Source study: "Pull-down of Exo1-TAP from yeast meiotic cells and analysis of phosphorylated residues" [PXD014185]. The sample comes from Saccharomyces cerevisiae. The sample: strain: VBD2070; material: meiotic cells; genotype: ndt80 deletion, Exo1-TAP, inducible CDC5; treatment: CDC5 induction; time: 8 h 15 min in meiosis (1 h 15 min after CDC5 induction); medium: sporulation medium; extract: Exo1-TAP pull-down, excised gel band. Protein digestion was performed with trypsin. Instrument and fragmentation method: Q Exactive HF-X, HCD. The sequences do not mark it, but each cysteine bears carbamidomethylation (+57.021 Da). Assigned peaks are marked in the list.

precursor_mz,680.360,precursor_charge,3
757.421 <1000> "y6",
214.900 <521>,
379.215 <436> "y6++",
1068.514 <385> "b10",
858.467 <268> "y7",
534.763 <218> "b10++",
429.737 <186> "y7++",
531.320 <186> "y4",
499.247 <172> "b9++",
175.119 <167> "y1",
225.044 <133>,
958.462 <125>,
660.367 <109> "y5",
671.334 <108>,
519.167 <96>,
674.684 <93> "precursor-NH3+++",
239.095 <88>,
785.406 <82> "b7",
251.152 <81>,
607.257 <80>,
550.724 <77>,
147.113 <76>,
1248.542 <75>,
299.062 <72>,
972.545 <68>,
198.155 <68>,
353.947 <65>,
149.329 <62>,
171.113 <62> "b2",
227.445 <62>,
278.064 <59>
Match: LGIEKEDPDALTPEEVKR
Confidence: 0.99
Chemical formula: C88H147N23O32
Calculated mass: 2038.0582 Da
Share of listed intensity explained: 64%
Bonds covered: 9 of 17
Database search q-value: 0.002
Protein: RNA polymerase C1-tetrahydrofolate synthase (MIS1, A6ZL30)
Location: 529-546